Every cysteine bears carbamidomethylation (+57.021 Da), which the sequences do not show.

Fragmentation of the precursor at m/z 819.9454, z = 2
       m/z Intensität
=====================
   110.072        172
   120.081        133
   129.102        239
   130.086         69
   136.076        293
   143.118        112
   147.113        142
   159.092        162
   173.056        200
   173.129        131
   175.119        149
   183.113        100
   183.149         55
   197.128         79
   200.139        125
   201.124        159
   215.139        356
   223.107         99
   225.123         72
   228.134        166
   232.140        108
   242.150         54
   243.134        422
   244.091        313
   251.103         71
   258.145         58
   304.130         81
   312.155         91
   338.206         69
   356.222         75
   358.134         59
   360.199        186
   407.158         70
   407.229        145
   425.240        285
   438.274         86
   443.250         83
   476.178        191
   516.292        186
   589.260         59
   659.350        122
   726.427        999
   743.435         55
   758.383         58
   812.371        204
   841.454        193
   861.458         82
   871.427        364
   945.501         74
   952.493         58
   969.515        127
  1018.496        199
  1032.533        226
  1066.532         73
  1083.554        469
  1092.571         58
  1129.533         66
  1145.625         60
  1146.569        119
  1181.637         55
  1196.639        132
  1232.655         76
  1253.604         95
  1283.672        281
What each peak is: 175.119 y1+, 232.140 y2+, 360.199 y3+, 516.292 y5+, 726.427 y7+, 841.454 y8+, 969.515 y9+, 1083.554 y10+, 1196.639 y11+, 1283.672 y12+, 243.134 b2+, 356.222 b3+, 443.250 b4+, 952.493 y9-NH3+, 1066.532 y10-NH3+, 225.123 b2-H2O+, 338.206 b3-H2O+, 425.240 b4-H2O+, 215.139 a2+, 173.129 int(IS-CO), 183.113 int(IS-H2O), 200.139 int(IN-CO), 201.124 int(IS), 228.134 int(IN), 244.091 int(QD), 358.134 int(NQD)
Proposed sequence: EIISINQDPLGVQGR (0.99)
Formula: C70H119N21O24
Monoisotopic mass: 1637.8737 Da
Error: +1.6 ppm
Bonds covered: 11 of 14
Precursor neutral mass: 1637.876 Da
Residues whose order the peaks leave open: E1-I2, P9-L10, G11-V12

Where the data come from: The biological material was derived from Tenebrio molitor. Sample details: material: ovary; time: 1 days post-eclosion. Digestion: trypsin. The instrument was Q Exactive HF, and the fragmentation method was HCD.